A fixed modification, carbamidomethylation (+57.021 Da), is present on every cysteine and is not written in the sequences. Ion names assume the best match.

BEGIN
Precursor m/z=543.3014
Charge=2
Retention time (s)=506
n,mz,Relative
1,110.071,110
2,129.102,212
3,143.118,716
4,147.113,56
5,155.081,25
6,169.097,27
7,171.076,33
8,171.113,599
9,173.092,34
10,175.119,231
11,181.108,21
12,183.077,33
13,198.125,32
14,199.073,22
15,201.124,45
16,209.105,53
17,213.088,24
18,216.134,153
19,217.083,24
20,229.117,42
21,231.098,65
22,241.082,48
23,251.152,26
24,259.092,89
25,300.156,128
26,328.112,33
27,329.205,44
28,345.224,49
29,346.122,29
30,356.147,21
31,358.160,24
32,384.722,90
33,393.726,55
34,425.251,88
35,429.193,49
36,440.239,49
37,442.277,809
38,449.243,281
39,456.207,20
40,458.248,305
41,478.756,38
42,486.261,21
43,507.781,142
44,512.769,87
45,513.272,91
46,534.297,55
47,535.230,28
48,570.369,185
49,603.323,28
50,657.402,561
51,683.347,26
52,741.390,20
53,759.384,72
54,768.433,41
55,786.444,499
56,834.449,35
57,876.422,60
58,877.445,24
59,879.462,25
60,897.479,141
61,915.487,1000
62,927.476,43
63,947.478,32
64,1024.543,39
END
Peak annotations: a2+ = 143.12; int. PG = 155.08; b2+ = 171.11; y1+ = 175.12; int. SK-H2O = 198.13; int. ES-H2O = 199.07; int. VE-CO = 201.12; int. SK = 216.13; int. ES = 217.08; int. VE = 229.12; int. EE-CO = 231.10; int. EE-H2O = 241.08; int. EE = 259.09; b3+ = 300.16; int. EES-H2O = 328.11; y6++ = 329.21; y3+ = 345.22; int. EES = 346.12; int. VEE = 358.16; y7-H2O++ = 384.72; y7++ = 393.73; y4-NH3+ = 425.25; b4+ = 429.19; y4+ = 442.28; y8-H2O++ = 449.24; y8++ = 458.25; y9++ = 507.78; precursor-H2O++ = 534.30; y5+ = 570.37; y6+ = 657.40; y7-H2O+ = 768.43; y7+ = 786.44; y8-H2O+ = 897.48; y8+ = 915.49
Peptide candidates: {"AVEESKPGLR": 0.99}
Chemical formula: C46H80N14O16
Matched intensity: 83%
Backbone bonds with an ion: 8 of 9
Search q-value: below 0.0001
From protein: Ribonuclease inhibitor (RNH1, A0AAA9SSX1)
Organism: Bos taurus
Order not shown by the fragments: G8-L9

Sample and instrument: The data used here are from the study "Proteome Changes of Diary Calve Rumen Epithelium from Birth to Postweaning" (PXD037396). The sample was taken from Bos taurus. The sample: strain: Holstein; material: rumen epithelium. Digested with trypsin. MS/MS on Q Exactive HF, fragmentation by HCD.